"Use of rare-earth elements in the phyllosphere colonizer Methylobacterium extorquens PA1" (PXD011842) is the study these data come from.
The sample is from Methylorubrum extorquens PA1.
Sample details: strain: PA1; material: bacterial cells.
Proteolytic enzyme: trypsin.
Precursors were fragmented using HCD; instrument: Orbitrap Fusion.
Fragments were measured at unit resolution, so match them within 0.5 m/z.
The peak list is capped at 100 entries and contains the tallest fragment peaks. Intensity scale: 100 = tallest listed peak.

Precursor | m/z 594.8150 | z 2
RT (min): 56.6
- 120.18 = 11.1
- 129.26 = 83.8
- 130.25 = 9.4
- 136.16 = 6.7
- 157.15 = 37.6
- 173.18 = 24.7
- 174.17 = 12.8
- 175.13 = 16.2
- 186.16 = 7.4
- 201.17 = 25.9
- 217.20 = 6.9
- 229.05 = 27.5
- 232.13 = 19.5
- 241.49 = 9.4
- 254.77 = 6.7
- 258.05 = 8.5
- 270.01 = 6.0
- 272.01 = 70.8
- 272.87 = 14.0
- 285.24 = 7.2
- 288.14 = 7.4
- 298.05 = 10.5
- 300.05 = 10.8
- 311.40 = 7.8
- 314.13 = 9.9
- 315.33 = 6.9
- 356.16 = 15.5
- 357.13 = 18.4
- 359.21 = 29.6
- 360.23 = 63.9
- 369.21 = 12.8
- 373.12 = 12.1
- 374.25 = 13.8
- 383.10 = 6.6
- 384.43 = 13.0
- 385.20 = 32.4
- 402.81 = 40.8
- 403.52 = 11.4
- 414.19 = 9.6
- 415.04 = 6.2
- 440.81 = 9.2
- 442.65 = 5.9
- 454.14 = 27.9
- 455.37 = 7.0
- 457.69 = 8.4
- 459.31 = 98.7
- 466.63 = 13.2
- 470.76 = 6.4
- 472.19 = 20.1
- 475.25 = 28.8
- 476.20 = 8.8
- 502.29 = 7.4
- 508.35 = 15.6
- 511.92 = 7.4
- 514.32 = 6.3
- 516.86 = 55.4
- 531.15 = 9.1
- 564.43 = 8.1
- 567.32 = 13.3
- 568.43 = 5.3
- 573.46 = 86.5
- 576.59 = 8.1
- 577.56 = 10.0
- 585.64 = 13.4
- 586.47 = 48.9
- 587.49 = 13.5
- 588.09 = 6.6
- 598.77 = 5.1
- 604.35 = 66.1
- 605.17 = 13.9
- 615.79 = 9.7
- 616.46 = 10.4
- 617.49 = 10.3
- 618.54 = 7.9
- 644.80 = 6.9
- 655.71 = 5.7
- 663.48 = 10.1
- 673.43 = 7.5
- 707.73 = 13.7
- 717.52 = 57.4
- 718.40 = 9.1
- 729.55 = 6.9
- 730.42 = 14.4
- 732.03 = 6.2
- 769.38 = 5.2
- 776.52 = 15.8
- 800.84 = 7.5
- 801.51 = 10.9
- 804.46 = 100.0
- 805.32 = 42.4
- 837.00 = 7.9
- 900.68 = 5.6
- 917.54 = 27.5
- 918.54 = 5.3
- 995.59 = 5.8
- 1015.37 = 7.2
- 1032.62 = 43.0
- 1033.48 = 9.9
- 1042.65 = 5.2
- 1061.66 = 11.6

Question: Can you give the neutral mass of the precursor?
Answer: 1187.615 Da [(m/z − 1.00728) × 2].

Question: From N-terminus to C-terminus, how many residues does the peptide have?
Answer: Its length is 10 residues.

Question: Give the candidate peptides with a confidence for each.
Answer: [+43.0058]-IDLSLEDKGR (strong, 90%)

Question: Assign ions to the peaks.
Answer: y1 175.13 | y2 232.13 | y3 360.23 | y4 475.25 | y5 604.35 | y6 717.52 | y6++ 359.21 | y7 804.46 | y7++ 402.81 | y8 917.54 | y8++ 459.31 | y9 1032.62 | y9++ 516.86 | b1 157.15 | b2 272.01 | b3 385.20 | b4 472.19 | b5-H2O 567.32 | a1 129.26 | a3 357.13 | y4 M+1 476.20 | b5-H2O M+1 568.43 | y5 M+1 605.17 | y6 M+1 718.40 | y7 M+1 805.32 | y8 M+1 918.54 | y9 M+1 1033.48

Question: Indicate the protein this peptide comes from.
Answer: Cyclic nucleotide-binding protein (BK022_21830, A0A1S1P1D7), residues 63 to 72; the same sequence is also encoded elsewhere (other genes: 1).

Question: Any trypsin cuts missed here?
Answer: Missed after K8; count 1.

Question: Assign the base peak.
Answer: m/z 804.46 is due to y7, that is, the last 7 residues (SLEDKGR), charge 1+.

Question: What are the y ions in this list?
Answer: y1, y2, y3, y4, y5, y6, y7, y8 and y9.